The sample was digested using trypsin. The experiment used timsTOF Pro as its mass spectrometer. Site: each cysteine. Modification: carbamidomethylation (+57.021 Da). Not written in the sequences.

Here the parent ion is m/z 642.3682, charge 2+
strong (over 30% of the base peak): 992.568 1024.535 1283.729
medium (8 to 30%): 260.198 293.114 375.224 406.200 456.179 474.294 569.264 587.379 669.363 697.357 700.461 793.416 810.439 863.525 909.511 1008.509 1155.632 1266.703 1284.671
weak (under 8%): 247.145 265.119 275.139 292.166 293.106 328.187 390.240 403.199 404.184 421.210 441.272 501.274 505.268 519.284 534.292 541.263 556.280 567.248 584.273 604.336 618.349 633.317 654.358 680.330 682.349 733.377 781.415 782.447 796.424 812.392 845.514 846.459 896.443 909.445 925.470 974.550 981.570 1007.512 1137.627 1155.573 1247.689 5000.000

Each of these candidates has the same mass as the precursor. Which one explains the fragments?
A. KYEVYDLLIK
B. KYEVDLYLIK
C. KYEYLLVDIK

C, which is KYEYLLVDIK. Matched b and y ions by option: 8 for A, 8 for B and 16 for C.

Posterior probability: 99%
Fragment annotation:
prec	1283.729
b8	1024.535
y8	992.568
y9	1155.632
b5	697.357
b6	810.439
y7	863.525
y5	587.379
y2	260.198
y6	700.461
y3	375.224
b7	909.511
y4	474.294
EYL internal	406.200
a5	669.363
YEY internal	456.179
b6-NH3	793.416
YEYL internal	569.264
YE internal	293.114
b4	584.273
b3	421.210
EYLL internal	519.284
LLVD internal	441.272
b9	1137.627
a6	782.447
a4	556.280
YE-CO internal	265.119
y8-H2O	974.550
YLL internal	390.240
b2	292.166
b5-NH3	680.330
LVD internal	328.187
b3-H2O	403.199
b4-NH3	567.248
b8-NH3	1007.512
y7-H2O	845.514
b3-NH3	404.184
b2-NH3	275.139